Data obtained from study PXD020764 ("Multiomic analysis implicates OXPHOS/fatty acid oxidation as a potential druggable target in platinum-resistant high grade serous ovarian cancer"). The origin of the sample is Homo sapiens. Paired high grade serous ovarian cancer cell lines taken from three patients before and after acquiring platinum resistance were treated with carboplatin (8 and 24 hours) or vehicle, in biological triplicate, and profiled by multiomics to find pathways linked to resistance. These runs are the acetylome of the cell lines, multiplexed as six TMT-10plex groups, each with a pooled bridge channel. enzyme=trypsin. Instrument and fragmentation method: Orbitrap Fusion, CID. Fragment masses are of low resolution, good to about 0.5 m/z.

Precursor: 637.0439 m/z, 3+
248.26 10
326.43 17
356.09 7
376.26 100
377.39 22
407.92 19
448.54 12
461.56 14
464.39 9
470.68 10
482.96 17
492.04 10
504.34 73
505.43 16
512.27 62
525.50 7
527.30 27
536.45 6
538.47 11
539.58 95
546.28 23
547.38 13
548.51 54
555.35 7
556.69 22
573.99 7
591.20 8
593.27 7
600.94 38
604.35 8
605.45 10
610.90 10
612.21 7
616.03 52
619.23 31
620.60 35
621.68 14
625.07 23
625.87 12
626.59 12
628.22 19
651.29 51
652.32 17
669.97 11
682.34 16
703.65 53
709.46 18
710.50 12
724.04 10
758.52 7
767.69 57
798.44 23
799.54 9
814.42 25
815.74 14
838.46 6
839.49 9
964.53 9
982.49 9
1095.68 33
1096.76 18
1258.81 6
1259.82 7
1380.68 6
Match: [TMT6plex]-LK[Acetyl]IGDPSLYFQK[TMT6plex]
How sure: 0.99
Molecular formula: C85[13C]8H147N17[15N]2O23
Calculated mass: 1908.1126 Da
Error: -1.4 ppm
Matched intensity: 57%
Cleavages seen: 7 of 11
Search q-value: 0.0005
Protein: 2-5A-dependent ribonuclease (RNASEL, Q05823)
Measured neutral mass: 1908.110 Da
Order not fixed by the main ion series: L1-D5
Assigned peaks:
mz,ion
326.43,y3++
376.26,y1
377.39,y1 13C
407.92,y4++
448.54,b6++
464.39,y5++
482.96,b7-H2O++
492.04,b7++
504.34,y2
505.43,y2 13C
539.58,b8-H2O++
548.51,b8++
556.69,y7++
651.29,y3
652.32,y3 13C
703.65,b10++
758.52,b11-H2O++
767.69,b11++
798.44,b5
799.54,b5 13C
814.42,y4
964.53,b7-H2O
982.49,b7
1095.68,b8
1096.76,b8 13C
1258.81,b9